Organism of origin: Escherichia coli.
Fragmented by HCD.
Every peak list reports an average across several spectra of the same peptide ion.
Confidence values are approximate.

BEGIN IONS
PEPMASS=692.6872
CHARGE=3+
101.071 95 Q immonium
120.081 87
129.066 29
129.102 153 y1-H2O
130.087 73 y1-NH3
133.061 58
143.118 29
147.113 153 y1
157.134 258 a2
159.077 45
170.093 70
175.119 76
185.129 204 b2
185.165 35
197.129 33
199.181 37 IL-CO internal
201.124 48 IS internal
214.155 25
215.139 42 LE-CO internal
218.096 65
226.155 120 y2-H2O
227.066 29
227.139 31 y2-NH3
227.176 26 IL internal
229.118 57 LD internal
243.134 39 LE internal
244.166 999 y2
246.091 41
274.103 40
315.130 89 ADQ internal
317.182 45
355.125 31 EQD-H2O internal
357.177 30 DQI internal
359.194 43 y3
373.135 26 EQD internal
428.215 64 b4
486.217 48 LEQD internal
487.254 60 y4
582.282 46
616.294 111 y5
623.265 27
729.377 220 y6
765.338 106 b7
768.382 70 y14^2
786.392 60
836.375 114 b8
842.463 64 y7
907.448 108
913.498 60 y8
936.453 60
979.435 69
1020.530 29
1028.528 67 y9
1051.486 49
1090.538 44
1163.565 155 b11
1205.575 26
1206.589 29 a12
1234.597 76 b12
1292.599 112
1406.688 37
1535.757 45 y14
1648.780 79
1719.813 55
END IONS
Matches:
* IADQISDAVLDAILEQDPK and a sodium ion in place of a proton (+21.982 Da), position not fixed by the fragments, very strong
Protein match: S-adenosylmethionine synthase (metK, P0A817); Position in protein: 19-37; Taxon: Escherichia coli